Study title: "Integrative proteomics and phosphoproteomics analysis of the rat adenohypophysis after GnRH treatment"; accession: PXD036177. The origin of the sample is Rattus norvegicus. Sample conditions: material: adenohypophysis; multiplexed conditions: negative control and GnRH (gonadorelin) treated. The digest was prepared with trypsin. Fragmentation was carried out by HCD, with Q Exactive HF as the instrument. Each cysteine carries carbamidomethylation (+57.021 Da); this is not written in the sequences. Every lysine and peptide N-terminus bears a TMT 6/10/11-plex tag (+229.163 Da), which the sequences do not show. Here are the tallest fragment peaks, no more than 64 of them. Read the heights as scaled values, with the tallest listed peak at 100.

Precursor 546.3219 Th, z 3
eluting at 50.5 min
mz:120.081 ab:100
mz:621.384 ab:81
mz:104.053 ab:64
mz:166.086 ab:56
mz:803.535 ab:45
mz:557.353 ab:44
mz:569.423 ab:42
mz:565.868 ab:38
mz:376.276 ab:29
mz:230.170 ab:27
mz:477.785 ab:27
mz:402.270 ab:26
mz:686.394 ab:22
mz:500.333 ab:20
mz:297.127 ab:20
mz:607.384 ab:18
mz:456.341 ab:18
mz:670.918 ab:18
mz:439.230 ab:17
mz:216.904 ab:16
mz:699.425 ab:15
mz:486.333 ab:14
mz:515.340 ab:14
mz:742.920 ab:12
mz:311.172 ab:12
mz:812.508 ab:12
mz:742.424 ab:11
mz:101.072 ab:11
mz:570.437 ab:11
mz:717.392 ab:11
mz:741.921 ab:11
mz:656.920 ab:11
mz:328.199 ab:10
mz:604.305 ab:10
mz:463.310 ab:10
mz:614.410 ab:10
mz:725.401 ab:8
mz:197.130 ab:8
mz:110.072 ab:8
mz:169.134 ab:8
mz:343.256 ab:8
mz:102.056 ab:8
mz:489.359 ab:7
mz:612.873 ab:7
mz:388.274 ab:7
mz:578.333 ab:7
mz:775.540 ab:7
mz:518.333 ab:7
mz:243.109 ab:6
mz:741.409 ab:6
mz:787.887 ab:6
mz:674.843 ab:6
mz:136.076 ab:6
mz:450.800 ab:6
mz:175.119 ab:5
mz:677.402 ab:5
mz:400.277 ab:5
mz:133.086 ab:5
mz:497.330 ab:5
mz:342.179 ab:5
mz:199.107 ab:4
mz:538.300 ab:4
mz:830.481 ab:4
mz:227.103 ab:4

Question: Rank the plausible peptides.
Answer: LLIPHPVNQVMF (very strong, 99%)

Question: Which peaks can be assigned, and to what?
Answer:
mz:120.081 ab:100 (imm(F))
mz:621.384 ab:81 (b(9)++)
mz:104.053 ab:64 (imm(M))
mz:166.086 ab:56 (y(1)+)
mz:803.535 ab:45 (b(5)+)
mz:557.353 ab:44 (b(8)++)
mz:569.423 ab:42 (b(3)+)
mz:565.868 ab:38 (?)
mz:376.276 ab:29 (?)
mz:230.170 ab:27 (tag ion)
mz:477.785 ab:27 (?)
mz:402.270 ab:26 (b(5)++)
mz:686.394 ab:22 (?)
mz:500.333 ab:20 (b(7)++)
mz:297.127 ab:20 (y(2)+)
mz:607.384 ab:18 (?)
mz:456.341 ab:18 (b(2)+)
mz:670.918 ab:18 (b(10)++)
mz:439.230 ab:17 (internal PVNQ)
mz:216.904 ab:16 (?)
mz:699.425 ab:15 (?)
mz:486.333 ab:14 (?)
mz:515.340 ab:14 (?)
mz:742.920 ab:12 (?)
mz:311.172 ab:12 (internal PVN)
mz:812.508 ab:12 (?)
mz:742.424 ab:11 (?)
mz:101.072 ab:11 (imm(Q))
mz:570.437 ab:11 (?)
mz:717.392 ab:11 (?)
mz:741.921 ab:11 (?)
mz:656.920 ab:11 (?)
mz:328.199 ab:10 (?)
mz:604.305 ab:10 (?)
mz:463.310 ab:10 (?)
mz:614.410 ab:10 (?)
mz:725.401 ab:8 (?)
mz:197.130 ab:8 (internal PV)
mz:110.072 ab:8 (imm(H))
mz:169.134 ab:8 (internal PV-CO)
mz:343.256 ab:8 (b(1)+)
mz:102.056 ab:8 (?)
mz:489.359 ab:7 (?)
mz:612.873 ab:7 (b(9)-NH3++)
mz:388.274 ab:7 (?)
mz:578.333 ab:7 (?)
mz:775.540 ab:7 (a(5)+)
mz:518.333 ab:7 (?)
mz:243.109 ab:6 (internal NQ)
mz:741.409 ab:6 (?)
mz:787.887 ab:6 (?)
mz:674.843 ab:6 (?)
mz:136.076 ab:6 (?)
mz:450.800 ab:6 (b(6)++)
mz:175.119 ab:5 (?)
mz:677.402 ab:5 (?)
mz:400.277 ab:5 (?)
mz:133.086 ab:5 (?)
mz:497.330 ab:5 (?)
mz:342.179 ab:5 (internal VNQ)
mz:199.107 ab:4 (?)
mz:538.300 ab:4 (internal PVNQV)
mz:830.481 ab:4 (?)
mz:227.103 ab:4 (?)

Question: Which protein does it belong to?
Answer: Elongator complex protein 1 (Ikbkap, A6KDR4), residues 357 to 368.

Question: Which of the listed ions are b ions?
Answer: b1, b2, b3, b5, b6, b7, b8, b9 and b10.